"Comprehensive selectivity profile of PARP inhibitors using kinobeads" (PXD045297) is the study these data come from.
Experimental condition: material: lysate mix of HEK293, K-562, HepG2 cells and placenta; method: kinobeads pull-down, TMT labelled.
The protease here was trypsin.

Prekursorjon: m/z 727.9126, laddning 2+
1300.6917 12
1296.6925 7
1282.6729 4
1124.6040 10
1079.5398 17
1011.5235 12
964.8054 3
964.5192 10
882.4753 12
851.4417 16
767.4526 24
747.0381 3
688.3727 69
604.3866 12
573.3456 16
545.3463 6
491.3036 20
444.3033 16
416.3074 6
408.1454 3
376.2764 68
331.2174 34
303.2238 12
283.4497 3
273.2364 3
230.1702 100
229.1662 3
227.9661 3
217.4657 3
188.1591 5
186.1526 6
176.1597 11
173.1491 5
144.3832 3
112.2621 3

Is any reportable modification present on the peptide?
Reportable modification: yes; a TMT 6/10/11-plex tag on the N-terminus and a TMT 6/10/11-plex tag on K8.

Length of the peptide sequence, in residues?
Its length is 8 residues.

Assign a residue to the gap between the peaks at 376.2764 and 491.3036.
The peaks are 115.0272 apart, matching aspartate (D) with residue mass 115.0269.

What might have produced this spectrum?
{"[TMT6plex]-TIEDYIDK[TMT6plex]": 0.99}

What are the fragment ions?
[(230.1702, "intact tag"), (303.2238, "a1"), (331.2174, "b1"), (376.2764, "y1"), (416.3074, "a2"), (444.3033, "b2"), (491.3036, "y2"), (545.3463, "a3"), (573.3456, "b3"), (604.3866, "y3"), (688.3727, "b4"), (767.4526, "y4"), (851.4417, "b5"), (882.4753, "y5"), (964.5192, "b6"), (1011.5235, "y6"), (1079.5398, "b7"), (1124.6040, "y7")]

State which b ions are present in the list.
b1, b2, b3, b4, b5, b6 and b7.